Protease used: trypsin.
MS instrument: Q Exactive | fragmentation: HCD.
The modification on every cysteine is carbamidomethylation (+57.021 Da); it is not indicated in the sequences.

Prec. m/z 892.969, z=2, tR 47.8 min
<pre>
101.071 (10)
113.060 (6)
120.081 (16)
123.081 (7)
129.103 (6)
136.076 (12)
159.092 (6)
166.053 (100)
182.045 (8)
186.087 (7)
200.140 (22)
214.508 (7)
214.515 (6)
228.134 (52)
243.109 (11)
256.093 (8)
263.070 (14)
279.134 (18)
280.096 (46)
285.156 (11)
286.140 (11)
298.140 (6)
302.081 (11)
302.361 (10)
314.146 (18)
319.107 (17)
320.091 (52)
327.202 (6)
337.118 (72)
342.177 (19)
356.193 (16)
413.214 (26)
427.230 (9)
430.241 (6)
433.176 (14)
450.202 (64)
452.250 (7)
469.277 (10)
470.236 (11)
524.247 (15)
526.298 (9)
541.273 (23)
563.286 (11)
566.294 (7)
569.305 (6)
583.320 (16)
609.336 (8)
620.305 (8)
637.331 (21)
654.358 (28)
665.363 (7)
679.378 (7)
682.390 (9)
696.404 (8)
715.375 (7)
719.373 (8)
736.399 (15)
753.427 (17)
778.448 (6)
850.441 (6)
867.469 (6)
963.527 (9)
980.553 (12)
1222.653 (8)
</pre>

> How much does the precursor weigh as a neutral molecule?
Subtract 1.00728 from the m/z and multiply the result by 2: 1783.923 Da.

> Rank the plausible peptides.
NLNAQIVNLNQIIGNM(+15.99), 0.99

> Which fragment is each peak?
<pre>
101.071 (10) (Q immonium)
113.060 (6) (?)
120.081 (16) (?)
123.081 (7) (?)
129.103 (6) (?)
136.076 (12) (?)
159.092 (6) (?)
166.053 (100) (y1)
182.045 (8) (?)
186.087 (7) (internal NA)
200.140 (22) (a2)
214.508 (7) (?)
214.515 (6) (?)
228.134 (52) (b2)
243.109 (11) (internal NQ)
256.093 (8) (?)
263.070 (14) (y2-NH3)
279.134 (18) (?)
280.096 (46) (y2)
285.156 (11) (internal IGN)
286.140 (11) (?)
298.140 (6) (?)
302.081 (11) (?)
302.361 (10) (?)
314.146 (18) (internal NAQ)
319.107 (17) (y3-H2O)
320.091 (52) (y3-NH3)
327.202 (6) (internal IVN)
337.118 (72) (y3)
342.177 (19) (b3)
356.193 (16) (internal LNQ)
413.214 (26) (b4)
427.230 (9) (internal LNAQ)
430.241 (6) (?)
433.176 (14) (y4-NH3)
450.202 (64) (y4)
452.250 (7) (?)
469.277 (10) (internal LNQI)
470.236 (11) (internal NLNQ)
524.247 (15) (b5-NH3)
526.298 (9) (?)
541.273 (23) (b5)
563.286 (11) (y5)
566.294 (7) (?)
569.305 (6) (?)
583.320 (16) (?)
609.336 (8) (?)
620.305 (8) (?)
637.331 (21) (b6-NH3)
654.358 (28) (b6)
665.363 (7) (?)
679.378 (7) (?)
682.390 (9) (?)
696.404 (8) (?)
715.375 (7) (?)
719.373 (8) (?)
736.399 (15) (b7-NH3)
753.427 (17) (b7)
778.448 (6) (?)
850.441 (6) (b8-NH3)
867.469 (6) (b8)
963.527 (9) (b9-NH3)
980.553 (12) (b9)
1222.653 (8) (b11)
</pre>

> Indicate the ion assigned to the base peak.
m/z 166.053, ion y1, the last residue (M), charge 1+.

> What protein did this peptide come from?
IcmG protein (icmG, Q6QG00), residues 158 to 173 (shared; other genes: 3).